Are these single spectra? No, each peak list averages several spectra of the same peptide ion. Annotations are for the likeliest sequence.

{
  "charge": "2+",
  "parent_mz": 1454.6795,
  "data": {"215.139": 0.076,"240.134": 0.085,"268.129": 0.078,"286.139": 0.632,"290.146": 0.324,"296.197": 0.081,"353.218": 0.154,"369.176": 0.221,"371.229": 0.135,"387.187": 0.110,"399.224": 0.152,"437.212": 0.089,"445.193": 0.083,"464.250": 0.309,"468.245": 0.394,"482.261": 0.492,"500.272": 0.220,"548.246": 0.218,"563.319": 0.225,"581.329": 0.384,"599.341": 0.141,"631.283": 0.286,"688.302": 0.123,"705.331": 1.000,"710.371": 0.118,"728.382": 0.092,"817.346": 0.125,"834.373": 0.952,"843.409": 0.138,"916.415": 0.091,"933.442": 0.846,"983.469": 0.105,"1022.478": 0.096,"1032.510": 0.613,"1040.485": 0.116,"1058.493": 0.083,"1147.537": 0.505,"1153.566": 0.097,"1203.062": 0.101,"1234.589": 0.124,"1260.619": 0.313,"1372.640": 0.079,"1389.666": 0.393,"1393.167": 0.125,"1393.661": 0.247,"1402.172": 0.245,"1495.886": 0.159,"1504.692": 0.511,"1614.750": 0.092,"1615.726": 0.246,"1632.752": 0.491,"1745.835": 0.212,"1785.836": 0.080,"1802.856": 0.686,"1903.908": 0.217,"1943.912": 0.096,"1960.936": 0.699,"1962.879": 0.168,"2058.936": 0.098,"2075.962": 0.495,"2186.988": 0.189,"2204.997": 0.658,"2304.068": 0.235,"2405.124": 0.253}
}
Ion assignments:
* 268.129 = b3-H2O
* 286.139 = b3
* 371.229 = a4
* 399.224 = b4
* 482.261 = b5-H2O
* 500.272 = b5
* 581.329 = b6-H2O
* 599.341 = b6
* 710.371 = b7-H2O
* 728.382 = b7
* 843.409 = b8
* 983.469 = b10-H2O
* 1040.485 = b11-H2O
* 1058.493 = b11
* 1153.566 = b12-H2O
Assignment: EGVITVEDGTGLQDELDVVEGMQFDRG
How sure: 90%
PTMs: none; Share of listed intensity explained: 17%

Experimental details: Organism(s): Escherichia coli. Fragmentation: HCD.